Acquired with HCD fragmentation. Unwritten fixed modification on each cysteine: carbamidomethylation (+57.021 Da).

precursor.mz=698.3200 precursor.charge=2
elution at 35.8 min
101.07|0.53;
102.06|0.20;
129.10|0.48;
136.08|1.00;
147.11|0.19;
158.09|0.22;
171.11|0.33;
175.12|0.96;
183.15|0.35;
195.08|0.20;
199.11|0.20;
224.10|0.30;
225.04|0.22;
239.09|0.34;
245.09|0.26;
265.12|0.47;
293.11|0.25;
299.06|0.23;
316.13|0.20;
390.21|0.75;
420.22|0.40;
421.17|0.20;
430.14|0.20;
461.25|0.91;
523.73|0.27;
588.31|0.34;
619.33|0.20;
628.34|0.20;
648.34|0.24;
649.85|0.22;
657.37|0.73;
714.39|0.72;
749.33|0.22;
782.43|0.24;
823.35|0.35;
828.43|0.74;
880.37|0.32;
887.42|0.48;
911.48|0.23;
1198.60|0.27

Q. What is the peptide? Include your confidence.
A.
#1 YEQM[Oxidation]NGPVAGASR - firm, 99%

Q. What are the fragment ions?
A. 101.07: immonium Q | 102.06: immonium E | 136.08: immonium Y | 158.09: y1-NH3 | 171.11: int VA | 175.12: y1 | 265.12: a2 | 293.11: b2 | 390.21: y4 | 421.17: b3 | 461.25: y5 | 657.37: y7 | 714.39: y8 | 828.43: y9

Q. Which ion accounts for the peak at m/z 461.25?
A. That peak, m/z 461.25, is y5: the last 5 residues (AGASR), charge 1+.

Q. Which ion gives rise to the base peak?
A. m/z 136.08 is assigned as immonium Y, that is, the immonium ion of tyrosine.

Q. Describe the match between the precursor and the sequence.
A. The calculated m/z equals 698.3197; accordingly, the error equals +0.4 ppm.

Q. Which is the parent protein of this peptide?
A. Elongation factor 1-delta (EEF1D, P29692), residues 26 to 38.